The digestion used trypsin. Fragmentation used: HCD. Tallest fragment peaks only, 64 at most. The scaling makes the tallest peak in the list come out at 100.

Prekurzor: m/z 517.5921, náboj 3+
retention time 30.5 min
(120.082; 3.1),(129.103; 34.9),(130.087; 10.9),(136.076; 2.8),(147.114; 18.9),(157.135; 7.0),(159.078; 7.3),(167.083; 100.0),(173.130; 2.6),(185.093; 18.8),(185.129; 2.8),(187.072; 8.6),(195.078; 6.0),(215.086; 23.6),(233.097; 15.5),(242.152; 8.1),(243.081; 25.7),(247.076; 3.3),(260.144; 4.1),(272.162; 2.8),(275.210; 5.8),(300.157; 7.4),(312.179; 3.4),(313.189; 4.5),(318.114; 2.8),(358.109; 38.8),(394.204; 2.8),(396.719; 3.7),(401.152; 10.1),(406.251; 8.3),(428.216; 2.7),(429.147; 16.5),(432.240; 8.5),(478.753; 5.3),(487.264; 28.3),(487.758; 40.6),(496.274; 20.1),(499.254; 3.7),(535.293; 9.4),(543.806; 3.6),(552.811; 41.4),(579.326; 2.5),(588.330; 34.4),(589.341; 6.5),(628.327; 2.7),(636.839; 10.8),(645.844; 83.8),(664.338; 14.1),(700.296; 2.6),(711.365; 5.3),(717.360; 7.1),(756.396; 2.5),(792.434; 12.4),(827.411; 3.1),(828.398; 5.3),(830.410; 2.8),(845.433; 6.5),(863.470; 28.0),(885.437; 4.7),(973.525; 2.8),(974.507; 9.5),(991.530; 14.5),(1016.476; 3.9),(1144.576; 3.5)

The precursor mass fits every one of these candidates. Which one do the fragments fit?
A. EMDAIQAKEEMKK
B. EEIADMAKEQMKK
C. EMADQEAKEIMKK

Final answer: A, EMDAIQAKEEMKK.

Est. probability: 99%
Fragment annotation: y1 147.114 | y2 275.210 | y3 406.251 | y4 535.293 | y5 664.338 | y6 792.434 | y6²⁺ 396.719 | y7 863.470 | y7²⁺ 432.240 | y8 991.530 | y8²⁺ 496.274 | y9²⁺ 552.811 | y10²⁺ 588.330 | y11²⁺ 645.844 | y12²⁺ 711.365 | b9 1016.476 | y1-H2O 129.103 | y1-NH3 130.087 | y8-H2O 973.525 | y8-NH3 974.507 | y8-H2O²⁺ 487.264 | y8-NH3²⁺ 487.758 | y9-H2O²⁺ 543.806 | y10-H2O²⁺ 579.326 | y11-H2O²⁺ 636.839 | b2-H2O 243.081 | b3-H2O 358.109 | b4-H2O 429.147 | a2 233.097 | internal AI-CO 157.135 | internal DA-CO 159.078 | internal AI 185.129 | internal DA 187.072 | internal IQ 242.152 | internal MD 247.076 | internal MK 260.144 | internal DAI 300.157 | internal AIQ 313.189 | internal MDA 318.114 | internal DAIQ 428.216